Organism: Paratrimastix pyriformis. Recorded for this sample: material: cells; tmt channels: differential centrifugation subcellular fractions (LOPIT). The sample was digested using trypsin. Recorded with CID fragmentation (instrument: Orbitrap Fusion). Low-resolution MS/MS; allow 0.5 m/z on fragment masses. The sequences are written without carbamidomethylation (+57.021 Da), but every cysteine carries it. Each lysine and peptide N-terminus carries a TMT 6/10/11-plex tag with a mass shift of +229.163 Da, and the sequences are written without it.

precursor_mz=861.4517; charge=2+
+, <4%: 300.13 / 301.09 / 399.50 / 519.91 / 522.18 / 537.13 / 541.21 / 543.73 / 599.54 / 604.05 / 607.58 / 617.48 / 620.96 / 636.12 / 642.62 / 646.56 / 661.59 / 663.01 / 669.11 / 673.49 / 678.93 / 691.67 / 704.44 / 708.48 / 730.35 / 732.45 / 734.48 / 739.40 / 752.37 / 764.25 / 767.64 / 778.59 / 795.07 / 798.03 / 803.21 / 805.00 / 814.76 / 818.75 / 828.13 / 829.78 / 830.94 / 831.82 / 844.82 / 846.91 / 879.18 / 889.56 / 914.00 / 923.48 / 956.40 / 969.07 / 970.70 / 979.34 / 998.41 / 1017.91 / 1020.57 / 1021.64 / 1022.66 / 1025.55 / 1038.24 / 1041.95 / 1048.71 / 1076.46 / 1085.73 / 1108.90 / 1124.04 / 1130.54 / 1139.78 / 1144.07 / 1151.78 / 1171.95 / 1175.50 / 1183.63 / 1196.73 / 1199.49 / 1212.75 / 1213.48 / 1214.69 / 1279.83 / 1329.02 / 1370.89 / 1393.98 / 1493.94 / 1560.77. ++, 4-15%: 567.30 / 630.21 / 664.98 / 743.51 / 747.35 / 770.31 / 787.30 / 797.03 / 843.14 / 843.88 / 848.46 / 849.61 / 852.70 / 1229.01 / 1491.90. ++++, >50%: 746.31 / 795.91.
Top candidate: VWDLLNDENYVL
Confidence in the match: strong
Elemental formula: C77[13C]4H121N16[15N]O24
Calculated monoisotopic mass: 1720.8875 Da
Precursor error: +0.8 ppm
Matched intensity: 8%
Bonds covered: 4 of 11
Protein: Intraflagellar transport protein (PAPYR_2273, A0ABQ8URT2)
Residues: 265-276
Taxon: Paratrimastix pyriformis
Precursor neutral mass: 1720.889 Da
Peptide ends: one end was not made by the enzyme
Labelled peaks: 1491.90 b10; 743.51 b4; 848.46 y7-H2O; 852.70 prec-H2O^2; 752.37 y6; 970.70 b6; 1085.73 b7